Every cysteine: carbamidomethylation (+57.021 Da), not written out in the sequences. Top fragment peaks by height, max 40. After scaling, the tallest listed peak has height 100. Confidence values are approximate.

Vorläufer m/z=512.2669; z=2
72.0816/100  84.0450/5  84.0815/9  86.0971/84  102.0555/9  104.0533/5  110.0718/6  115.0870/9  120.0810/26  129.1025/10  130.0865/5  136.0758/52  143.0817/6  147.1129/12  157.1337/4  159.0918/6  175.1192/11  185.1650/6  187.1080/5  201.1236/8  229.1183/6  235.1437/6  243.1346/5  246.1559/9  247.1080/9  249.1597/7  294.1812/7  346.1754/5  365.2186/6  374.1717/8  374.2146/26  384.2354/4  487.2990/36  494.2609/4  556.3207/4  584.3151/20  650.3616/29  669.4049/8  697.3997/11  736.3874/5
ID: [Gln->pyro-Glu]-QYVYLQAR
Probability correct: 0.99
Next best: nothing close
Elemental formula: C48H70N12O13; Theoretical neutral mass: 1022.5185 Da; Precursor mass error: +0.7 ppm
Fragment assignments:
| m/z | ion |
|---|---|
| 72.0816 | immonium V |
| 86.0971 | immonium L/I |
| 136.0758 | immonium Y |
| 487.2990 | y4 |
| 650.3616 | y5 |
| 374.2146 | y3 |
| 175.1192 | y1 |
| 246.1559 | y2 |
| 247.1080 | a2 |
| 374.1717 | b3 |
| 346.1754 | a3 |
| 84.0450 | a1 |
Looks chimeric with: RLNEALVEIEAFK/3 at m/z 511.29, with y1 147.1129, y2 294.1812, y3 365.2186, b3 384.2354, y4 494.2609, b5 584.3151, b6 697.3997, y6 736.3874

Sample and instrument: Species sampled: Dicentrarchus labrax. European seabass juveniles were fed plant-based diets with four dietary methionine levels (0.77%, 1%, 1.36% and 1.66% w/w; 1% is the reference diet) for 85 days in triplicate tanks. Liver proteomes of three fish per tank (nine per diet) were compared by label-free shotgun proteomics to assess the hepatic response to methionine supplementation. Conditions of this sample: material: liver; time: 85 days of feeding. The digest was prepared with trypsin. Which instrument? Q Exactive.